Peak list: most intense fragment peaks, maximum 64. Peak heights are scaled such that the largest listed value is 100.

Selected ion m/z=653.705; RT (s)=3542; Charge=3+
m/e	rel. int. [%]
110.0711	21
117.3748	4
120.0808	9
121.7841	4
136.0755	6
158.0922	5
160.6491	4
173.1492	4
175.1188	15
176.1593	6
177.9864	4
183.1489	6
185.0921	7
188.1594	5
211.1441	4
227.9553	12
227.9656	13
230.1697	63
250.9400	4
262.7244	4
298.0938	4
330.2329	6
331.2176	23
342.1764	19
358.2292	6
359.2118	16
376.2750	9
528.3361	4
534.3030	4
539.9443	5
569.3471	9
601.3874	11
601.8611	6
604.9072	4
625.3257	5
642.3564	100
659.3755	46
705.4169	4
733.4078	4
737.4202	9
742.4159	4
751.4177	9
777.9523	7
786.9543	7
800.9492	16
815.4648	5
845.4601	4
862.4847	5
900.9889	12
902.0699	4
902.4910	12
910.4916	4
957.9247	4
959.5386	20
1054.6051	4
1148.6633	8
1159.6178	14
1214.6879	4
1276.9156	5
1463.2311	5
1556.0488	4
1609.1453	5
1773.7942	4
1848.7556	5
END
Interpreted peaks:
* 175.12 = y1
* 642.36 = y6
* 534.30 = y12 3+
* 359.21 = b1
* 569.35 = b3
* 845.46 = b5
* 601.86 = b6 2+
* 659.38 = b7 2+
* 751.42 = b9 2+
* 800.95 = b10 2+
* 158.09 = y1-NH3
* 342.18 = y3-NH3
* 625.33 = y6-NH3
* 742.42 = b9-H2O 2+
* 331.22 = a1
* 183.15 = internal PL-CO
* 185.09 = internal PS
* 211.14 = internal PL
* 959.54 = internal PLFEK[+229.1629]D
* 120.08 = immonium F
* 230.17 = whole tag
Best candidate: [+229.1629]-EPLFEK[+229.1629]DPSVPSR - 0.99
Modifications: a TMT 6/10/11-plex tag on the N-terminus and a TMT 6/10/11-plex tag on K6 | Chemical formula: C83[13C]8H145N19[15N]2O26 | Intensity explained: 59% | Bonds covered: 8 of 12 | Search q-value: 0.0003 | Organism: Drosophila melanogaster | Stretches of unproven order: P2-L3, F4-E5, P8-S9, P11-S12

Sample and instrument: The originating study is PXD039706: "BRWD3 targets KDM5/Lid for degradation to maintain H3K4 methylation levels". Sample organism: Drosophila melanogaster. 18-24 h embryos lysed in NP40 buffer; anti-HA magnetic bead IP; methanol/chloroform precipitation, trypsin digestion, TMT10plex labelling, pooled; MudPIT (C18/SCX) nanoLC-MS/MS with data-dependent HCD on Orbitrap. Sample details: material: embryos; time: 18-24 h after egg laying; extract: anti-HA immunoprecipitation; mixed conditions: BRWD3-HA IP and Oregon-R control IP, 3 replicates each. Cleavage enzyme: trypsin. Instrument: Orbitrap Fusion, HCD.